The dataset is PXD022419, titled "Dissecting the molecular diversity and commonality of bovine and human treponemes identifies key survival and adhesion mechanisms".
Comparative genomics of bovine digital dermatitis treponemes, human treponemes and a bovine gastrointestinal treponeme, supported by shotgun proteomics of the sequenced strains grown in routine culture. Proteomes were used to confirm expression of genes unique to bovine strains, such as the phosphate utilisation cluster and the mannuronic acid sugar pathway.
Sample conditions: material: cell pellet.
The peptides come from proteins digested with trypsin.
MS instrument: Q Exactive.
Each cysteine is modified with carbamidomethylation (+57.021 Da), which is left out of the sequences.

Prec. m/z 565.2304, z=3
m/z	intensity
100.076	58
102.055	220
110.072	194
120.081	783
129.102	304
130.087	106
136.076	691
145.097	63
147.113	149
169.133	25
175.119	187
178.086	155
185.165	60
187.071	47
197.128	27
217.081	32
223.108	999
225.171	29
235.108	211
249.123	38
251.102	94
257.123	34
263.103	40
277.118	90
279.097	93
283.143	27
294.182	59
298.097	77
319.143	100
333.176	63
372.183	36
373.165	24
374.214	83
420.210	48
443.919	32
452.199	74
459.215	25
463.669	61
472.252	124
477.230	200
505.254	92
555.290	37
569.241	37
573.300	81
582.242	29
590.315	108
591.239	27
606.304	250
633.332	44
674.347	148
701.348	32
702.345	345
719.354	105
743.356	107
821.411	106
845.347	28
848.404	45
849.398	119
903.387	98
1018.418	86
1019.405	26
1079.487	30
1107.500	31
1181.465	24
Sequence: SYDFYDCHTMAQR
Confidence: 99%
Also possible: none found
PTMs: only the fixed ones
Calculated monoisotopic mass: 1692.6661 Da
Precursor mass error: +1.9 ppm
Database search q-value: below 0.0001
Protein match: Uncharacterized protein (FUT82_15895, A0A0B7H2Z3)
Precursor neutral mass: 1692.669 Da
Residues whose order the peaks leave open: S1-Y2, D3-F4, A11-Q12
Assignments:
y_1 175.119
y_3 374.214
y_4 505.254
y_5 606.304
y_6 743.356
y_6++ 372.183
y_7 903.387
y_7++ 452.199
y_8 1018.418
y_9 1181.465
y_9++ 591.239
b_2 251.102
y_9-H2O++ 582.242
a_2 223.108
int. DF-CO 235.108
int. DF 263.103
int. YD 279.097
int. CH 298.097
Imm-H 110.072
Imm-F 120.081
Imm-Y 136.076